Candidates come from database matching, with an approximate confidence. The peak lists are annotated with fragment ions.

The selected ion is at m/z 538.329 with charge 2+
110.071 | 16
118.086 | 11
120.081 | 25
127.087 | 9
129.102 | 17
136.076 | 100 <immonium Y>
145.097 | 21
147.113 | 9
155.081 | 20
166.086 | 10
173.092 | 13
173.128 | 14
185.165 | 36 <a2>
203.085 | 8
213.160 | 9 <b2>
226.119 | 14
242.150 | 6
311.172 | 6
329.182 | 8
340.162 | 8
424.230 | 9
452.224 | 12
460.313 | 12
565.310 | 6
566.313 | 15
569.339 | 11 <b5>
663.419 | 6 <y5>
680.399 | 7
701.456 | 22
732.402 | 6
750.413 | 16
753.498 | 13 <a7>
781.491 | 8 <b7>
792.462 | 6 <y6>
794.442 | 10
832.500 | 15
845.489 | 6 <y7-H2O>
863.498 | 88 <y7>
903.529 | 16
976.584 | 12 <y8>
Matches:
  VIAERVLYI (99%)
Modified residues: none
Formula: C51H86N12O13
Monoisotopic mass: 1074.6437 Da
Share of listed intensity explained: 45%
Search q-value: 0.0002
Protein: Protein O-mannosyl-transferase TMTC2 (TMTC2, Q8N394)
Protein's organism: Homo sapiens
Observed mass: 1074.643 Da
Order taken from the database: V6-L7, Y8-I9
Another precursor seems to contribute: ATAMLQSLLK (2+), giving y1 147.113, b2 173.092, y4 460.313, y6 701.456, y7 832.500, y8 903.529

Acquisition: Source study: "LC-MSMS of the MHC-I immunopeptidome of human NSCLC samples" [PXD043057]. The sample was obtained from Homo sapiens. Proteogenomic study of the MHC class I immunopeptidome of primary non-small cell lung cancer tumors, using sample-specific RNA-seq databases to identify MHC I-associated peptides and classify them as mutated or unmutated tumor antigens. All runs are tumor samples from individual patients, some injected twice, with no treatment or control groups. Conditions of this sample: material: lung tumor tissue; clinical group: non-small cell lung carcinoma; extract: MHC class I immunoprecipitation (W6/32), eluted peptides. Measurement was carried out with no protease digestion. Instrument: orbitrap.